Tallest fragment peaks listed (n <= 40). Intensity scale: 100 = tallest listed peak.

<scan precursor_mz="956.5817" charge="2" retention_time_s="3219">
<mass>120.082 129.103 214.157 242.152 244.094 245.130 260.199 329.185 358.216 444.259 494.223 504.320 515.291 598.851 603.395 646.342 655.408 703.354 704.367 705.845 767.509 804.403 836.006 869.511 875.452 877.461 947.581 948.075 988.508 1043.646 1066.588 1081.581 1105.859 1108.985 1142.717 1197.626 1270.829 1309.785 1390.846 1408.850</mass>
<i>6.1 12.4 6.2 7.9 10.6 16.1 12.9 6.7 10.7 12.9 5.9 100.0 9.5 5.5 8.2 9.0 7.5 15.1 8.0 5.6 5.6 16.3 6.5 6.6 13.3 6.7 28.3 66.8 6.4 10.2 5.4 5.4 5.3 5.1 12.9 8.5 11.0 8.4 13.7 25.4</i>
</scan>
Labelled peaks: 504.320 = y(4) | 948.075 = precursor-NH3²⁺ | 947.581 = precursor-H2O²⁺ | 1408.850 = b(13) | 245.130 = int PF | 1390.846 = b(13)-H2O | 1142.717 = y(10) | 260.199 = y(2) | 129.103 = y(1)-H2O | 1270.829 = y(11) | 358.216 = int PFL | 1043.646 = y(9) | 1309.785 = b(12) | 603.395 = y(5) | 242.152 = b(2) | 869.511 = b(8) | 836.006 = y(15)²⁺ | 214.157 = a(2) | 120.082 = imm(F) | 598.851 = b(11)²⁺ | 1066.588 = b(10)-NH3
Candidate peptides:
  QLETGLKVVDLLVPFLK 0.99
Chemical formula: C91H154N20O24; Calculated monoisotopic mass: 1911.1445 Da; Mass error: +2.3 ppm; Observed mass: 1911.149 Da; Cleavage: one end was not made by the enzyme

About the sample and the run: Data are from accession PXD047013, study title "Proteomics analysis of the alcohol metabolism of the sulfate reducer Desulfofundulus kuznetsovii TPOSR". organism=Desulfofundulus sp. TPOSR. Sample conditions: strain: TPOSR (DSM 110707); genome: GCF_011393055.1; material: cells; treatment: lactate (20 mM) as electron donor; time: mid-exponential phase. Enzymatic digestion was performed using trypsin. For these measurements the instrument was Orbitrap Exploris 480 and fragmentation was done by HCD.